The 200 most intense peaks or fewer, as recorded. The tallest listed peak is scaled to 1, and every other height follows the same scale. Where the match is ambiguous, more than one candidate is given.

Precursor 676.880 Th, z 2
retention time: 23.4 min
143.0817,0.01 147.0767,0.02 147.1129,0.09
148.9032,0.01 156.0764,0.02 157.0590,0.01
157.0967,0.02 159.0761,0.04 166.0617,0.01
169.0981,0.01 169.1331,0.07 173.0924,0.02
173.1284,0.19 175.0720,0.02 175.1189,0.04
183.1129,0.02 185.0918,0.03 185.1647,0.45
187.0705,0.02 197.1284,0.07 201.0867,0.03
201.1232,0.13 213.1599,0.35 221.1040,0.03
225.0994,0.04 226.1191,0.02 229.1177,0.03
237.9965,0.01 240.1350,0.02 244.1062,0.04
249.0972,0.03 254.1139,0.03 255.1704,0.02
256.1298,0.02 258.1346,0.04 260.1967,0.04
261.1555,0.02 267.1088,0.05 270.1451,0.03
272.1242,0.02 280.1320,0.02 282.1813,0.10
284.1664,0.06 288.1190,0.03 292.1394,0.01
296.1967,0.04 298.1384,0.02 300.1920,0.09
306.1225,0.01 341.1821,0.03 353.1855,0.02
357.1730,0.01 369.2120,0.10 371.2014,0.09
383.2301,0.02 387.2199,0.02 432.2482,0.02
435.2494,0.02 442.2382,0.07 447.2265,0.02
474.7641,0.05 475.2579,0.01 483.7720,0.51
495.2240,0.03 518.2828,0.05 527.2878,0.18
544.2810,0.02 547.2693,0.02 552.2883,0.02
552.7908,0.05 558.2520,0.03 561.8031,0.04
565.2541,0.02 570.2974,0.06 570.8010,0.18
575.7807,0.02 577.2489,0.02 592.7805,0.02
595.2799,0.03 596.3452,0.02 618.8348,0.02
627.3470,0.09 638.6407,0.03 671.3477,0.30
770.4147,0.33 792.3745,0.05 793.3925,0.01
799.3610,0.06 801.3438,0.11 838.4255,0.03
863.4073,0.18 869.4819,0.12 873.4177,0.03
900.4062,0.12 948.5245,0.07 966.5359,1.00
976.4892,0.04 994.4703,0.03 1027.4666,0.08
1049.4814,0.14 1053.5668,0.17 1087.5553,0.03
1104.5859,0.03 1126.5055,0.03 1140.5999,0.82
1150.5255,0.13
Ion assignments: 147.1129: y1, 371.2014: y3, 442.2382: y4, 570.2974: y5, 671.3477: y6, 770.4147: y7, 869.4819: y8, 435.2494: y8++, 966.5359: y9, 483.7720: y9++, 1053.5668: y10, 527.2878: y10++, 1140.5999: y11, 570.8010: y11++, 627.3470: y12++, 213.1599: b2, 300.1920: b3, 387.2199: b4, 552.2883: y5-H2O, 948.5245: y9-H2O, 474.7641: y9-H2O++, 475.2579: y9-NH3++, 518.2828: y10-H2O++, 561.8031: y11-H2O++, 618.8348: y12-NH3++, 282.1813: b3-H2O, 369.2120: b4-H2O, 185.1647: a2, 147.0767: int SS-CO, 157.0590: int SS-H2O, 157.0967: int SP-CO, 159.0761: int AS, 169.1331: int PV-CO, 173.1284: int LS-CO, 175.0720: int SS, 183.1129: int LS-H2O, 185.0918: int SP, 197.1284: int PV, 201.1232: int LS, 225.0994: int SH, 254.1139: int SSP-H2O, 272.1242: int SSP, 296.1967: int PVV, 383.2301: int SPVV
Sequences that fit:
1. VLSSPVVTQASHK [0.99]
PTMs: none | Theoretical neutral mass: 1351.7460 Da | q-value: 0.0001 | Residues whose order the peaks leave open: S11-H12

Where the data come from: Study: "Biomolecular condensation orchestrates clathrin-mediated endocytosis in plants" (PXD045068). Source organism: Arabidopsis thaliana. Enzyme: trypsin. Instrument | Q Exactive.